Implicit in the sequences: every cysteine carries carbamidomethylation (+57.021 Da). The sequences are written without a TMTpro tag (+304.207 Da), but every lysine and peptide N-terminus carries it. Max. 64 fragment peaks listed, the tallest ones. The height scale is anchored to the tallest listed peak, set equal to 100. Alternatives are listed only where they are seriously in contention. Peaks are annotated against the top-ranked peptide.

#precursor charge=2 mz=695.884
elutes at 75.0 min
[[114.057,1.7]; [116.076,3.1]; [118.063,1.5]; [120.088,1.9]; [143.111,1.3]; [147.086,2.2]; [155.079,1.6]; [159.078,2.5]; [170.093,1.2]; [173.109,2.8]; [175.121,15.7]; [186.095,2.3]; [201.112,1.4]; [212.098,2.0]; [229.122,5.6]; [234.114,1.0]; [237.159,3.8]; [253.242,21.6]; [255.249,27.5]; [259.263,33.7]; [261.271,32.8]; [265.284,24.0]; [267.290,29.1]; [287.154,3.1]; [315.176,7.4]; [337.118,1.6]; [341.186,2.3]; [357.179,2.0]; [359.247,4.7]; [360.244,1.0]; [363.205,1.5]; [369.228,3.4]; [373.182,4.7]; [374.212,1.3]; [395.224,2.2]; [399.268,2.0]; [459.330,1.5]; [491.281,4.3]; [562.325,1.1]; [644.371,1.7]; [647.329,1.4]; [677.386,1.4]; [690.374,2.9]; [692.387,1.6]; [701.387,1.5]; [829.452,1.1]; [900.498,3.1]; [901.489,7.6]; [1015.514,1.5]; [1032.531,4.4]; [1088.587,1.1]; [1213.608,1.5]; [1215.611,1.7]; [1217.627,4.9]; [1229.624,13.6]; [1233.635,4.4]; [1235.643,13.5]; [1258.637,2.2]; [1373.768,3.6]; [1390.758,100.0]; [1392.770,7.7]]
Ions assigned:
| m/z | ion |
|---|---|
| 175.12 | y1 +R |
| 359.25 | y3 +LA |
| 644.37 | y6 +GLD |
| 701.39 | y7 +G |
| 829.45 | y8 +Q |
| 900.50 | y9 +A |
| 1015.51 | y10 +D |
| 491.28 | b2 +AD |
| 562.33 | b3 +A |
| 690.37 | b4 +Q |
| 1032.53 | b8 |
| 1390.76 | precursor |
Putative peptide: ADAQGGLDLAR - highly likely, 90%
Molecular formula: C52[13C]7H100N16[15N]2O20
Measured neutral mass: 1389.753 Da
Order not shown by the fragments: G6-D8, L9-A10

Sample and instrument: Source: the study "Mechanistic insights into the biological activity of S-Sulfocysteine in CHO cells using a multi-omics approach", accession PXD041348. The sample derives from Cricetulus griseus. Sample details: run type: fraction series; strain: CHO-K1 GS; material: cells; extract: tryptic peptides, high pH reversed-phase fraction; fraction: fraction 1. Cleavage enzyme: trypsin. Run on timsTOF Pro.